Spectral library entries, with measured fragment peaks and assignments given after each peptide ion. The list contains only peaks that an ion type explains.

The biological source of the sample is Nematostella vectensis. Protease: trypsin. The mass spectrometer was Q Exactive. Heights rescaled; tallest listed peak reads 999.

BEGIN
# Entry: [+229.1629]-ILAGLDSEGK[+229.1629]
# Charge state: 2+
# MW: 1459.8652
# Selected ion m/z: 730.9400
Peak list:
ion at 1118.620, 257 [y9]
ion at 1028.578, 71 [b8]
ion at 1005.538, 231 [y8]
ion at 934.500, 203 [y7]
ion at 899.534, 29 [b7]
ion at 877.481, 48 [y6]
ion at 812.504, 197 [b6]
ion at 764.395, 106 [y5]
ion at 721.934, 49 [precursor-H2O^2]
ion at 697.478, 43 [b5]
ion at 669.483, 28 [a5]
ion at 649.369, 283 [y4]
ion at 631.363, 24 [y4-H2O]
ion at 584.394, 100 [b4]
ion at 562.338, 56 [y3]
ion at 527.373, 184 [b3]
ion at 456.337, 245 [b2]
ion at 433.296, 219 [y2]
ion at 428.342, 31 [a2]
ion at 376.274, 220 [y1]
ion at 343.253, 459 [b1]
ion at 315.258, 264 [a1]
ion at 230.169, 999 [whole tag]
ion at 102.055, 30 [imm. E]
END
Chance of being right: 0.99

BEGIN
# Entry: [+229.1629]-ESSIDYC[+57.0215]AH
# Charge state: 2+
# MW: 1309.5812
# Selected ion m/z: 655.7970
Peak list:
ion at 1155.515, 48 [b8]
ion at 1127.518, 29 [a8]
ion at 1084.479, 168 [b7]
ion at 1056.483, 133 [a7]
ion at 952.382, 11 [y8]
ion at 924.448, 190 [b6]
ion at 896.453, 48 [a6]
ion at 761.385, 680 [b5]
ion at 743.374, 16 [b5-H2O]
ion at 665.232, 14 [y5]
ion at 646.788, 10 [precursor-H2O^2]
ion at 646.359, 108 [b4]
ion at 628.347, 13 [b4-H2O]
ion at 618.365, 43 [a4]
ion at 550.204, 37 [y4]
ion at 533.275, 157 [b3]
ion at 515.263, 27 [b3-H2O]
ion at 505.279, 25 [a3]
ion at 446.244, 45 [b2]
ion at 387.144, 54 [y3]
ion at 359.212, 65 [b1]
ion at 331.216, 26 [a1]
ion at 230.169, 162 [whole tag]
ion at 229.118, 10 [internal ID]
ion at 227.113, 213 [y2]
ion at 209.103, 66 [y2-H2O]
ion at 156.076, 999 [y1]
ion at 136.075, 242 [imm. Y]
ion at 133.043, 141 [imm. C(cam)]
ion at 110.071, 542 [imm. H]
END
Chance of being right: 0.99

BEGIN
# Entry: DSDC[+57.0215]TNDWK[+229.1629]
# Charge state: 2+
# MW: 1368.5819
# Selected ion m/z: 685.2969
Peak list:
ion at 1052.501, 41 [y6]
ion at 1035.472, 19 [y6-NH3]
ion at 892.469, 254 [y5]
ion at 875.442, 63 [y5-NH3]
ion at 874.457, 35 [y5-H2O]
ion at 791.421, 393 [y4]
ion at 774.394, 89 [y4-NH3]
ion at 773.410, 34 [y4-H2O]
ion at 677.379, 387 [y3]
ion at 659.369, 26 [y3-H2O]
ion at 562.353, 999 [y2]
ion at 545.326, 34 [y2-NH3]
ion at 491.153, 34 [internal DC[+57.0215]TN]
ion at 478.122, 20 [b4]
ion at 376.274, 909 [y1]
ion at 376.127, 19 [internal C[+57.0215]TN]
ion at 363.095, 21 [internal SDC[+57.0215]]
ion at 331.123, 27 [internal TND]
ion at 318.092, 150 [b3]
ion at 313.113, 22 [internal TND-H2O]
ion at 300.081, 270 [b3-H2O]
ion at 276.064, 99 [internal DC[+57.0215]]
ion at 262.085, 52 [internal C[+57.0215]T]
ion at 248.069, 34 [internal DC[+57.0215]-CO]
ion at 234.090, 47 [internal C[+57.0215]T-CO]
ion at 230.169, 286 [whole tag]
ion at 230.076, 37 [internal ND]
ion at 216.097, 21 [internal TN]
ion at 203.065, 204 [b2]
ion at 185.055, 242 [b2-H2O]
ion at 175.071, 111 [a2]
ion at 159.091, 40 [imm. W]
ion at 133.043, 278 [imm. C(cam)]
END
Chance of being right: 0.99